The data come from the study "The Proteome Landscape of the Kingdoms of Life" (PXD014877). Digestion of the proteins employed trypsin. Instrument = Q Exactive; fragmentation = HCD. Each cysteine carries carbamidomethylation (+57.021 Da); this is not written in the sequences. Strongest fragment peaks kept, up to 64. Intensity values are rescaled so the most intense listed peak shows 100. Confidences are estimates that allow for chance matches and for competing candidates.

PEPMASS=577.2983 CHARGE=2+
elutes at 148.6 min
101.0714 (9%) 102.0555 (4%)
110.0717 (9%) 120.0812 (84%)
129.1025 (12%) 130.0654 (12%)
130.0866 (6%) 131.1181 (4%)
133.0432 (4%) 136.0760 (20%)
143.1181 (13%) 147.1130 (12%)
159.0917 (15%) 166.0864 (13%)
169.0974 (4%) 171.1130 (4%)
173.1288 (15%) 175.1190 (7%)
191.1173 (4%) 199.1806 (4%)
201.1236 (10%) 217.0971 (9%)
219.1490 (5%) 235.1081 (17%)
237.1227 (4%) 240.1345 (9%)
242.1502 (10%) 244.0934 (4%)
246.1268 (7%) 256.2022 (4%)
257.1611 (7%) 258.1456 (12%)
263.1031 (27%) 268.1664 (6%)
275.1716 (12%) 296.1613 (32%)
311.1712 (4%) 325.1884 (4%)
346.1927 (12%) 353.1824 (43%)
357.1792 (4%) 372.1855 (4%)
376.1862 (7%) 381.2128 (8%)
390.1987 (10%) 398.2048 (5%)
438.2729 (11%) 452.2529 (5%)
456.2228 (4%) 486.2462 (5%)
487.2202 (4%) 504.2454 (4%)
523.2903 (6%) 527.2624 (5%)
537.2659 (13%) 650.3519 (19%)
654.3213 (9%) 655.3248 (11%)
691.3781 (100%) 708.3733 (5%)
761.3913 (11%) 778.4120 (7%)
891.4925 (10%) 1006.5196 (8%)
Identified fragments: y1 = 147.1130 | y2 = 275.1716 | y3 = 390.1987 | y4 = 537.2659 | y5 = 650.3519 | y6 = 778.4120 | y7 = 891.4925 | y8 = 1006.5196 | b2 = 263.1031 | b3 = 376.1862 | b4 = 504.2454 | y1-H2O = 129.1025 | y1-NH3 = 130.0866 | y2-H2O = 257.1611 | y2-NH3 = 258.1456 | y3-H2O = 372.1855 | b4-NH3 = 487.2202 | a2 = 235.1081 | int. DLQ = 357.1792 | Q immonium = 101.0714 | F immonium = 120.0812
Proposed sequence: FDLQLFDQK (99%)
Formula: C54H80N12O16
Intensity explained: 38%
Bonds covered: 8 of 8
Protein's organism: Gallus gallus
Residues whose order the peaks leave open: none